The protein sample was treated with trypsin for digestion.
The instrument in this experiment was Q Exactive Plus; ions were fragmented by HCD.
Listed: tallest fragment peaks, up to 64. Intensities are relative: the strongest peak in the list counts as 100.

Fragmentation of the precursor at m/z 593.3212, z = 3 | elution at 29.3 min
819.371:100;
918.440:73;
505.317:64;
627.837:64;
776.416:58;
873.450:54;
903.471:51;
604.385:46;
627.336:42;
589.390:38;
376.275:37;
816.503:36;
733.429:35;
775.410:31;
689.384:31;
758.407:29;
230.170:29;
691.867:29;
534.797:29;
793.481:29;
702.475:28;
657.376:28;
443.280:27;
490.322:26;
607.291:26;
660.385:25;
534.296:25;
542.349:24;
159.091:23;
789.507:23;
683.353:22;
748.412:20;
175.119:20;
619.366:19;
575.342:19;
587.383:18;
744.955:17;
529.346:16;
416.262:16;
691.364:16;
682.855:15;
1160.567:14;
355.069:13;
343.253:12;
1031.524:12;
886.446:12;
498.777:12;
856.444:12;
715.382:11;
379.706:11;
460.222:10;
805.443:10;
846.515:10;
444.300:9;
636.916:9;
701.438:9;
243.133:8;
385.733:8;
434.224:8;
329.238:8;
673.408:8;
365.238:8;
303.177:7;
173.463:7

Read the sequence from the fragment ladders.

The uncharged mass of the precursor at m/z 593.3212 (3+) is 1776.942 Da.

y ladder as read from the C-terminus, with water plus a proton (19.018) as the base:
y1 175.119: +156.101 = R
y2 303.177: +128.058 = Q
y3 416.262: +113.085 = L/I
y4 529.346: +113.084 = L/I
y5 660.385: +131.039 = M
y6 775.410: +115.025 = D
y7 903.471: +128.061 = Q
Mass difference, last y ion to MH+: 874.48 = an unread stretch

b series, reading in from the N-terminus, initial value a proton (1.007):
b1 343.253: +342.246 = L/I with the terminal +229.16
b2 444.300: +101.047 = T
b3 575.342: +131.042 = M
b4 689.384: +114.042 = N
b5 776.416: +87.032 = S

Given the precursor mass, the b ion at 776.416 and the y ion at 903.471 break bonds that are 99.07 apart: V

The matched peptide is (tmt)-ITMNSVQDMIIQR, calculated mass 1776.943 Da. The steps do not tell L from I, so the letters chosen there are not shown by the ladders.

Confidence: 0.99
Peak annotations:
175.119,y1
230.170,cleaved tag
303.177,y2
343.253,b1
416.262,y3
444.300,b2
529.346,y4
575.342,b3
660.385,y5
689.384,b4
758.407,b5-H2O
775.410,y6
776.416,b5
886.446,y7-NH3
903.471,y7